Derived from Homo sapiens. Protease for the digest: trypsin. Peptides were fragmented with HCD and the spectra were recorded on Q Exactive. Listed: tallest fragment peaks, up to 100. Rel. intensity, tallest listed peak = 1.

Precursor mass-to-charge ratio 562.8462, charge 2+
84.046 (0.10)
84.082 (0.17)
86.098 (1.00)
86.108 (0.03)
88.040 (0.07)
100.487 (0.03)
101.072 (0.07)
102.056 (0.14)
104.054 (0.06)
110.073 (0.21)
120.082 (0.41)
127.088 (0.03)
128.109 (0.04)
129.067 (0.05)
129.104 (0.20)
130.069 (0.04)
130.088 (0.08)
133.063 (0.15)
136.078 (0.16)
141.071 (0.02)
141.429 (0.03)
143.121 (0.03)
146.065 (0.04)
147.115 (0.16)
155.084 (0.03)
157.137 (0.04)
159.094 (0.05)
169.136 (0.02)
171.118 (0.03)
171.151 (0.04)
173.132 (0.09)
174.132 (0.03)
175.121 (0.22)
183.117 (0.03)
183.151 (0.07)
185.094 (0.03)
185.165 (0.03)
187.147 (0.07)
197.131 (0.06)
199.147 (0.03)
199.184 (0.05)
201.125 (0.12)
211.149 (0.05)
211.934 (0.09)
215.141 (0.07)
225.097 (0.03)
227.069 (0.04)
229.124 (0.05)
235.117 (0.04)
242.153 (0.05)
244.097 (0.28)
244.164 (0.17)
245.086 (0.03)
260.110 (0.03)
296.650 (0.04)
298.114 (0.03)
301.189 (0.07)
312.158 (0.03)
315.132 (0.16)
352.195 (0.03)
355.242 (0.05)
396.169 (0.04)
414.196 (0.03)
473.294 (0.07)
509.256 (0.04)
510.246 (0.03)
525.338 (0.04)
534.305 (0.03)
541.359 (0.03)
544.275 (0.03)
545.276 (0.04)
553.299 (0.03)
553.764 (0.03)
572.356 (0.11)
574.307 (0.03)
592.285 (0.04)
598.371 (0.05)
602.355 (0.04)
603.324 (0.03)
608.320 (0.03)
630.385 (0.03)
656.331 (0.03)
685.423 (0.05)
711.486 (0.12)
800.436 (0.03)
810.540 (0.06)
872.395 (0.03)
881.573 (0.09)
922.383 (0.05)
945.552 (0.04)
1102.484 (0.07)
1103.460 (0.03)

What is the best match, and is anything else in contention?
* DQAVLQLLPK (high, 95%)

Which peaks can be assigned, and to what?
  84.046 imm. Q-NH3
  84.082 imm. K-NH3
  86.098 imm. L/I
  88.040 a1
  101.072 imm. Q
  129.104 y1-H2O
  130.088 y1-NH3
  147.115 y1
  227.069 b2-NH3
  244.097 b2
  244.164 y2
  315.132 b3
  414.196 b4
  510.246 b5-NH3
  711.486 y6
  810.540 y7
  881.573 y8

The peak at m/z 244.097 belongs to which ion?
The signal at m/z 244.097 is annotated b2: the first 2 residues (DQ), charge 1+.

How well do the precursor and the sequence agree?
The expected m/z is 562.8373, making the error +15.8 ppm.

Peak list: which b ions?
b2, b3 and b4.